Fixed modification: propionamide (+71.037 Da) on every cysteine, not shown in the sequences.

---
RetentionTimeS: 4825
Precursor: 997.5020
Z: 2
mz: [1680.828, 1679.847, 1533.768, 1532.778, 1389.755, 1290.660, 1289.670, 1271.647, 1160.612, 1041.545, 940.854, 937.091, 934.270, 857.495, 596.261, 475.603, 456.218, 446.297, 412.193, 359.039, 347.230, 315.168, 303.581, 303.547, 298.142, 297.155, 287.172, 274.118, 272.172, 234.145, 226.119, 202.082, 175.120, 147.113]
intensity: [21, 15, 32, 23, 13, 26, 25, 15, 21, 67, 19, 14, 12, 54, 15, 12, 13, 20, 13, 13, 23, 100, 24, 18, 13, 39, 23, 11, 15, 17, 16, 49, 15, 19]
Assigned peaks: 147.113 [y1], 234.145 [y2], 347.230 [y3], 446.297 [y4], 857.495 [y7], 1160.612 [y9], 1532.778 [y13], 1679.847 [y14], 202.082 [b2], 315.168 [b3], 1041.545 [y8-H2O], 1271.647 [y10-H2O], 297.155 [b3-H2O], 298.142 [b3-NH3], 287.172 [a3]
Peptide matches:
* NSLFGSVETW(+15.99)PWQVLSK [75%]
Measured neutral mass: 1992.989 Da

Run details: In terms of species, the sample is from Bos taurus. Sample details: strain: German Holstein; material: kidney cortex and medulla; medium: total mixed ration, 15% crude protein. Protease for the digest: trypsin. These spectra were measured on Q Exactive HF.